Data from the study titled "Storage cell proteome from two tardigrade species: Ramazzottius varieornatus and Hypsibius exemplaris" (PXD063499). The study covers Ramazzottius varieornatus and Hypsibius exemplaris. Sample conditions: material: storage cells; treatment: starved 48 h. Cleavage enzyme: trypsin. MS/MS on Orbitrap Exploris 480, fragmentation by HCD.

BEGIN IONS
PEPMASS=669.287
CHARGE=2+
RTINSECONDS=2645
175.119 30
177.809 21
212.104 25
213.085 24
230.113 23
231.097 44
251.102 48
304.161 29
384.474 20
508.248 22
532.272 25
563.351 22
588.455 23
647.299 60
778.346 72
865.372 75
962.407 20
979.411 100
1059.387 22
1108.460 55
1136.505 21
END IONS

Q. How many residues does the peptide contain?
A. 12 amino acid residues.

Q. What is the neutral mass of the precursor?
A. Neutral mass = 2 × (m/z − 1.00728) = 1336.559 Da.

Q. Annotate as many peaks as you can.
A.
y1 +R	175.119
y2 +E	304.161
y4 +DI	532.272
y5 +D	647.299
y6 +M	778.346
y7 +S	865.372
y8 +N	979.411
y9 +E	1108.460
b3 +GAT	230.113
b3-H2O	212.104
int. TE-H2O	213.085
int. TE	231.097

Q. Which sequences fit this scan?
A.
  GATENSMDDIER, almost certain, 99%

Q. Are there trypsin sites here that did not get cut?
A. None.

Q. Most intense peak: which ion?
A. For m/z 979.411, the assignment is y8: the last 8 residues (NSMDDIER), charge 1+.

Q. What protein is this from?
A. T-complex protein 1 subunit theta (RvY_14380-1, A0A1D1VR29, Ramazzottius varieornatus), residues 380 to 391.